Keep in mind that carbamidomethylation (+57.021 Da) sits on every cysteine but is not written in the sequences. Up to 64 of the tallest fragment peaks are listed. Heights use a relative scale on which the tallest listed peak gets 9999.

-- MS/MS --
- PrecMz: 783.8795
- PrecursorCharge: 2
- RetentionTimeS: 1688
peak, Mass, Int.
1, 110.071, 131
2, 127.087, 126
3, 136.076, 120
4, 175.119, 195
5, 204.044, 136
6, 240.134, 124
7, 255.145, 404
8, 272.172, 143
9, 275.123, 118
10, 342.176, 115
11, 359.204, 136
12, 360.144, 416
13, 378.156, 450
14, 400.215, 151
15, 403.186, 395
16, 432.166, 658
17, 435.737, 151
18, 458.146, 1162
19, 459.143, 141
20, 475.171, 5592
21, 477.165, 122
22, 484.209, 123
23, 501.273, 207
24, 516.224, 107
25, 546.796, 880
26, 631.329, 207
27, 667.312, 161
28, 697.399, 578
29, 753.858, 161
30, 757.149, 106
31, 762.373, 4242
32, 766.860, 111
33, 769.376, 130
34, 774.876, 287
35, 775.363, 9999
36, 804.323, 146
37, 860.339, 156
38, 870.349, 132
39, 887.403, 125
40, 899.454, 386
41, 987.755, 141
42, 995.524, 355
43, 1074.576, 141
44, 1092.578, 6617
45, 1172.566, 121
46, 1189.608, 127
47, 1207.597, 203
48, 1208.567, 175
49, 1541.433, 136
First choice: (carb)-CRDPPSNPVAASPR
P(correct): 99%
Modifications: carbamylation on the N-terminus
Elemental formula: C63H103N23O22S
Calculated monoisotopic mass: 1565.7369 Da
Precursor mass error: +4.8 ppm
Species: Homo sapiens
Observed mass: 1565.744 Da
Interpreted peaks: 775.363 [prec-NH3++]; 1092.578 [y_11]; 475.171 [b_3]; 458.146 [b_3-NH3]; 546.796 [y_11++]; 697.399 [y_7]; 360.144 [b_2]; 255.145 [y_2-NH3]; 995.524 [y_10]; 774.876 [prec-H2O++]; 501.273 [y_5]; 1207.597 [y_12]; 175.119 [y_1]; 272.172 [y_2]; 1074.576 [y_11-H2O]; 204.044 [b_1]; 359.204 [y_3]; 870.349 [b_7]; 1189.608 [y_12-H2O]; 484.209 [b_8++]; 342.176 [y_3-NH3]

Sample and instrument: Taxon: Homo sapiens. Proteolysis: trypsin. Fragmentation used: HCD.